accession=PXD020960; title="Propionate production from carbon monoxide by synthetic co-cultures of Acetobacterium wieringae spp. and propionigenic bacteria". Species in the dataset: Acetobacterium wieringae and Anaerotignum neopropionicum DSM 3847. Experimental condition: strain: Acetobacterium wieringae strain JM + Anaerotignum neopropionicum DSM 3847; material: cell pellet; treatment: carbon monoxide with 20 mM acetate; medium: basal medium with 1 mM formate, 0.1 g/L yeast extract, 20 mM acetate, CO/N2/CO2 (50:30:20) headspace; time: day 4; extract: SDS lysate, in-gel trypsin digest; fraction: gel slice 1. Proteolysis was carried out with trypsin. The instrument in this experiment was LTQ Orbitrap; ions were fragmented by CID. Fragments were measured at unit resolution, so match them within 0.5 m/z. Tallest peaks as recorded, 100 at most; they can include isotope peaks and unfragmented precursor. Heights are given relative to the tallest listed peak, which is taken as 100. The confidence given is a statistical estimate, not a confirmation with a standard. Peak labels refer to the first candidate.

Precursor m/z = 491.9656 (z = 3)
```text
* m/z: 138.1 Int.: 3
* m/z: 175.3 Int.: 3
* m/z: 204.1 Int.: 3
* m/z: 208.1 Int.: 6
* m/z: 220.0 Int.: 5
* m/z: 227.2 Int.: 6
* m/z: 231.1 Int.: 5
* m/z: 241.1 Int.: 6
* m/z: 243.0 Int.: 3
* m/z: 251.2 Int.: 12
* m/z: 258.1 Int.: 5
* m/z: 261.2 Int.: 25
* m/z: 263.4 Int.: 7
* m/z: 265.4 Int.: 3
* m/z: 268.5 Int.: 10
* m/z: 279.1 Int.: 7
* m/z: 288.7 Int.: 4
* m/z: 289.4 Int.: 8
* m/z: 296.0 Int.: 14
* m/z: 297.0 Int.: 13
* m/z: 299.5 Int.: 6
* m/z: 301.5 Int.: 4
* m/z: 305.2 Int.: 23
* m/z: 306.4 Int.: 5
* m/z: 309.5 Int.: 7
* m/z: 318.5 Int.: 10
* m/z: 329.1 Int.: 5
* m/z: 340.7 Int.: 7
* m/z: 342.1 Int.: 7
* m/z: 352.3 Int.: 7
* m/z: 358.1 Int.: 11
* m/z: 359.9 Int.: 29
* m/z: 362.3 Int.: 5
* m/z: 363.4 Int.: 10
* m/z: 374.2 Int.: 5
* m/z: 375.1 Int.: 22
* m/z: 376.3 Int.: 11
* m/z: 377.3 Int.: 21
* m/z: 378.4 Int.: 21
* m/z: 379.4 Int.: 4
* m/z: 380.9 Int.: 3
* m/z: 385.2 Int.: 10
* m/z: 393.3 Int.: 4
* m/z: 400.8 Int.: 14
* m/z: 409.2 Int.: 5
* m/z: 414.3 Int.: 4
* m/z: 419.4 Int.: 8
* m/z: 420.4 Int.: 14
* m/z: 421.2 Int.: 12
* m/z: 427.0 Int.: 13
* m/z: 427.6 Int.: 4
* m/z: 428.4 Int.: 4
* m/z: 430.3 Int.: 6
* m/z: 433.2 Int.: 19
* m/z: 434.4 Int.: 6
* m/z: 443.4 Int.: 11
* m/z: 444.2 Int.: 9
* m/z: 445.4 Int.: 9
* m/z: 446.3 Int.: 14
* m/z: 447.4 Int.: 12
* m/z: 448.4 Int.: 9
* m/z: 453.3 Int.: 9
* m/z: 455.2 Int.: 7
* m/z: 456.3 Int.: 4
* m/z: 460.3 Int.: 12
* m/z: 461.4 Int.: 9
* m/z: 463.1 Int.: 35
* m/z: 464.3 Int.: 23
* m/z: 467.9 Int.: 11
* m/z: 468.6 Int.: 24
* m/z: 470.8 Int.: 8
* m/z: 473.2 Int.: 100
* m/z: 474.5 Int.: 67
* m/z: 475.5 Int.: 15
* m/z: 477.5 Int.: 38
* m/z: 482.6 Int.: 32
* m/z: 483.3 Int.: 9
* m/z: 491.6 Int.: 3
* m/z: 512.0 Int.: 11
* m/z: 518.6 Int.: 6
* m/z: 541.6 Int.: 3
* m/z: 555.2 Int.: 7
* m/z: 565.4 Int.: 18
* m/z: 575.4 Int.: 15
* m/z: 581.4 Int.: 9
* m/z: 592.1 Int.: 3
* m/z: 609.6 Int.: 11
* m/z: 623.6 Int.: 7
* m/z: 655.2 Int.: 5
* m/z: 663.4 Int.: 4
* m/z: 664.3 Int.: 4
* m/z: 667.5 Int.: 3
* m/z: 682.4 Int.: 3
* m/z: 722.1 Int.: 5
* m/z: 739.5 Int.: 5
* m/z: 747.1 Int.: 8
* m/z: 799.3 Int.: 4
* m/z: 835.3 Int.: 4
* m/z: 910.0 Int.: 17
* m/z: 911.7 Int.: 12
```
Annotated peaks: 204.1 y2; 414.3 y4; 433.2 y8++; 482.6 y9++; 474.5 b9++; 385.2 y7++ or a4
Peptide call: LNANPVPIQLPIGK
Confidence in the match: high, 90%
PTMs: none
Elemental formula: C68H116N18O18
Monoisotopic mass: 1472.8715 Da
Intensity explained: 12%
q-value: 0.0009
Protein match: Elongation factor G (fusA_2, A0A1F2PEN7)
Position in protein: 155-168